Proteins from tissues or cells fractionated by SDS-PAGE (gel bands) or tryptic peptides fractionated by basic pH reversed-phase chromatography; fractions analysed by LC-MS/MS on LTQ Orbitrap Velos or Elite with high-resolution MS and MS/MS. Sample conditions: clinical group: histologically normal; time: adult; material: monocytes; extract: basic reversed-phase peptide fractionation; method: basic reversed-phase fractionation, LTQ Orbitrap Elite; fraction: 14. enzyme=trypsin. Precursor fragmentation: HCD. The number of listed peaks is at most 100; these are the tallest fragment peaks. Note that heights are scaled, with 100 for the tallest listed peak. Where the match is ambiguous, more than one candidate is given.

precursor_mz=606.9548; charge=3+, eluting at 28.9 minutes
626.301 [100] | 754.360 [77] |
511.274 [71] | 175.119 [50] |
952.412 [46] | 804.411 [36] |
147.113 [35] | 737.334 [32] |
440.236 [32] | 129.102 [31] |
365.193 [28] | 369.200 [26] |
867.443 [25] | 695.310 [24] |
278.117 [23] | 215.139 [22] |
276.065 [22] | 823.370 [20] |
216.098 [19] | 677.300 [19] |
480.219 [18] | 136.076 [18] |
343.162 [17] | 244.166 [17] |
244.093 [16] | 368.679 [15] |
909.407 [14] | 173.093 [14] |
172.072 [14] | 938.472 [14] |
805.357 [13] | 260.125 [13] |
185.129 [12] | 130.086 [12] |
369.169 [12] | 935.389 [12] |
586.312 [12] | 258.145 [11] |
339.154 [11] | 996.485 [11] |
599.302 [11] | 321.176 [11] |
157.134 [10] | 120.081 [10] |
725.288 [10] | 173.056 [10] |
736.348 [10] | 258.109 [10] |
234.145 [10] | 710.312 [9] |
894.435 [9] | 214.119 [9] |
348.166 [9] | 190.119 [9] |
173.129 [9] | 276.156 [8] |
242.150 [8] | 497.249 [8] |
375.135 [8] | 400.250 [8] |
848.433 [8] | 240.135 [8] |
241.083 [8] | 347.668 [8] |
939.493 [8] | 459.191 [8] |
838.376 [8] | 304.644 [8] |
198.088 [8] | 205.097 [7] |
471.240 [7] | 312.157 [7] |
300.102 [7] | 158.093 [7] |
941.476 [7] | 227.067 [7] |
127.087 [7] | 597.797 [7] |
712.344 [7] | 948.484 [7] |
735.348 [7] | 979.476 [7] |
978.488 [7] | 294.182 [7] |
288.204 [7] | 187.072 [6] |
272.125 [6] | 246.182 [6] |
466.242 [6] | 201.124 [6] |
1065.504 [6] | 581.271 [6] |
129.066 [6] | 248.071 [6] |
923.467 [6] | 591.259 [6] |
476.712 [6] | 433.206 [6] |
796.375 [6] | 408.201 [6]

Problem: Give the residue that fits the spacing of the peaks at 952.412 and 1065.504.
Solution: The gap equals 113.092 and corresponds to leucine or isoleucine (L/I), which has a residue mass of 113.084.

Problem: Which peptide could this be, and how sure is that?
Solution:
1) (carb)-ALHDQSQELQDAAGHR (confidence 0.99)

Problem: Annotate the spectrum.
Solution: 129.066 int(AG); 158.093 y_1-17; 175.119 y_1; 187.072 int(DA); 198.088 int(QS-18); 216.098 int(QS); 242.150 int(LQ); 244.093 int(DQ); 258.109 int(QE); 304.644 b_5(2+); 339.154 b_6-18(2+); 365.193 b_3; 368.679 y_7-18(2+); 369.169 y_7-17(2+); 369.200 y_3; 440.236 y_4; 476.712 b_8(2+); 480.219 b_4; 511.274 y_5; 626.301 y_6; 677.300 b_6-18; 695.310 b_6; 736.348 y_7-18; 737.334 y_7-17; 754.360 y_7; 805.357 b_7-18; 823.370 b_7; 867.443 y_8; 935.389 b_8-17; 952.412 b_8; 996.485 y_9; 1065.504 b_9

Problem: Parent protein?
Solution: HAUS augmin-like complex subunit 5 (HAUS5, O94927), residues 357 to 372.

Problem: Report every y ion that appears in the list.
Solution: y1, y3, y4, y5, y6, y7, y8 and y9.